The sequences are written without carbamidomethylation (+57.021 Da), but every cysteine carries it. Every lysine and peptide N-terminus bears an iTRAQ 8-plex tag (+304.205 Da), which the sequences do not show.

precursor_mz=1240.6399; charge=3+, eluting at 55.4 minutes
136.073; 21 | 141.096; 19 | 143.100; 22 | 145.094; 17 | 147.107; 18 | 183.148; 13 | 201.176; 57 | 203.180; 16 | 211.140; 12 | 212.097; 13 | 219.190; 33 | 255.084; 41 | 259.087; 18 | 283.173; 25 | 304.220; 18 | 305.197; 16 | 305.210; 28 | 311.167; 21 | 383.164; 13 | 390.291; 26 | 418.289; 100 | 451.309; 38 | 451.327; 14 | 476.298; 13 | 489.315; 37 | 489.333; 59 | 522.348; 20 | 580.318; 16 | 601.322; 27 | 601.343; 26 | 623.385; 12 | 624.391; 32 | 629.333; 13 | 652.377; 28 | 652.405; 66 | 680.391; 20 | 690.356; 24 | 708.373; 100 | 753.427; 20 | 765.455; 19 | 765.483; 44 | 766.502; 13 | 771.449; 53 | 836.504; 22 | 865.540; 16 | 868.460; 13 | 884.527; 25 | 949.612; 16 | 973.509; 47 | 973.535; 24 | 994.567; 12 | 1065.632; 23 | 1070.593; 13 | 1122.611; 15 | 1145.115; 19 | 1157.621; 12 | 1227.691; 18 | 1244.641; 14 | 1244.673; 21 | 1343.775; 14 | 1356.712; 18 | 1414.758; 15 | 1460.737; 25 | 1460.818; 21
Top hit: SSTQPPAPLYNPGGVFSADEGVSSWIGLGIAANR
Estimated probability: 90%
Mass error: +2.2 ppm | Bond coverage: 9 of 33 | Residues the ladder does not order: S1-T3, P5-A7, L9-V22, S24-W25, G27-L28, G29-R34
Interpreted peaks:
708.373,b4+
771.449,y8+
305.210,whole tag
601.343,y6+
884.527,y9+
973.535,b7+
1244.673,y12+
680.391,a4+
580.318,b3+
1070.593,b8+
1157.621,y11+

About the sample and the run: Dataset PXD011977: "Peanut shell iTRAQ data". The sample originates from Arachis hypogaea. Sample details: run type: fraction series; material: shell; extract: high-pH reversed-phase peptide fraction; itraq channels: mixed treatment conditions. The digestion used trypsin. MS instrument: TripleTOF 5600.